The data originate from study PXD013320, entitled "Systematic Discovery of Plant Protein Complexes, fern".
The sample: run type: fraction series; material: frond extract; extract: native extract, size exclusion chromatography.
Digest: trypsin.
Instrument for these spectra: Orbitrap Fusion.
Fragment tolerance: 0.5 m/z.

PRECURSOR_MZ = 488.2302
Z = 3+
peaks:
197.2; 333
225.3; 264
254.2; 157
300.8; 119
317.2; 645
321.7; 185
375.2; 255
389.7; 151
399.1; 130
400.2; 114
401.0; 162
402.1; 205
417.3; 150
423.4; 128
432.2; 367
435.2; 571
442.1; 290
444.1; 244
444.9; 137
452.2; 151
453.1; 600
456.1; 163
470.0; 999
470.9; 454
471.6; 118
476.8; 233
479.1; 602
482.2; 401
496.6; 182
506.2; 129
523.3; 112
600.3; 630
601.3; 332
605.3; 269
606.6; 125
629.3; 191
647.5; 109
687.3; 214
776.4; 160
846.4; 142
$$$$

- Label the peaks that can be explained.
  254.2 is b2, 300.8 is y4++, 417.3 is b3, 423.4 is b7-H2O++, 432.2 is b7++, 435.2 is y3-H2O, 453.1 is y3, 482.2 is prec-H2O+++, 600.3 is y4, 601.3 is y4 13C, 605.3 is y9++, 629.3 is b5, 687.3 is y5, 776.4 is b6, 846.4 is b7-NH3

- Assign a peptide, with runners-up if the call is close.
  RPYPDFSFYDR
Confidence: 0.99

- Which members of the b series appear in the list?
  b2, b3, b5, b6 and b7.

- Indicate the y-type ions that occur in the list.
  y3, y4, y5 and y9.